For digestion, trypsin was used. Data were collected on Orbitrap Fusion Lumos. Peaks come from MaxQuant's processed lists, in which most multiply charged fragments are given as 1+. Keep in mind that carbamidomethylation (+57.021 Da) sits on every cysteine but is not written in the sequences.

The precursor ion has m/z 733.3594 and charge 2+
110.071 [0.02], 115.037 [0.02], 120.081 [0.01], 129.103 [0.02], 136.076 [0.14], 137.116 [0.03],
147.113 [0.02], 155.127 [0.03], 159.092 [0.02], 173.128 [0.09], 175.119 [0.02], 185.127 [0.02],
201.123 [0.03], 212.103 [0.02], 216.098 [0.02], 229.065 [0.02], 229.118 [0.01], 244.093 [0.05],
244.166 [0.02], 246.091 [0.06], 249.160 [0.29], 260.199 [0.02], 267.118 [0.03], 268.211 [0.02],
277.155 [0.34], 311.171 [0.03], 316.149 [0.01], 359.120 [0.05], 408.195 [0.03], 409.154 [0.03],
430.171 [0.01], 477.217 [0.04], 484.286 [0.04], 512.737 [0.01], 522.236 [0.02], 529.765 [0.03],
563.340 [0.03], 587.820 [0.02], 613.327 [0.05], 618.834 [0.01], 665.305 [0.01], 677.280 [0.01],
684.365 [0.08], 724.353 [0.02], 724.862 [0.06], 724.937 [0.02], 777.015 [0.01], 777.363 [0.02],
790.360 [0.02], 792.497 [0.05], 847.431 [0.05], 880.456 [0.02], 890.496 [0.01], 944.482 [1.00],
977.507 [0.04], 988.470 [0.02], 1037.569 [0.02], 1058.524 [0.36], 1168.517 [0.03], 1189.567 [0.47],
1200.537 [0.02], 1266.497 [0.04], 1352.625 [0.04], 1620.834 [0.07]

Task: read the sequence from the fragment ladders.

Precursor at m/z 733.3594 and 2+, hence neutral mass 1464.704 Da.

y fragments, read from the C-terminus, starting with one water and one proton (19.018):
y1 155.127: +136.109 = K(+8.01)
y2 268.211: +113.084 = L/I
y4 484.286: +216.075 = a gap, perhaps D + T, or E + S
y5 613.327: +129.041 = E
y6 684.365: +71.038 = A
y7 847.431: +163.066 = Y
y8 944.482: +97.051 = P
y9 1058.524: +114.042 = N
y10 1189.567: +131.043 = M
y11 1352.625: +163.058 = Y
MH+ exceeds the last y ion by 113.09, corresponding to L/I

b ladder, read from the N-terminal end, beginning with a proton (1.007):
b2 277.155: +276.148 = a gap, perhaps L/I + Y
b3 408.195: +131.040 = M
b4 522.236: +114.041 = N

Result: LYMNPYAE<gap 216.075>LK(+8.01), incomplete where a mass is shown. L stands for leucine or isoleucine, which have the same mass.

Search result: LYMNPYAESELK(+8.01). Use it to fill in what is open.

- SE: calculated 216.075, observed 216.075
Calculated mass 1464.705 Da; observed 1464.704 Da.

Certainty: very high, 99%
Identified fragments: {"136.076": "imm. Y", "137.116": "y1-H2O", "155.127": "y1", "212.103": "int. NP", "246.091": "int. MN", "249.160": "a2", "268.211": "y2", "277.155": "b2", "408.195": "b3", "409.154": "int. YMN", "484.286": "y4", "522.236": "b4", "529.765": "y9^2", "613.327": "y5", "677.280": "int. PYAESE", "684.365": "y6", "724.353": "prec-H2O^2", "847.431": "y7", "944.482": "y8", "1058.524": "y9", "1189.567": "y10", "1352.625": "y11"}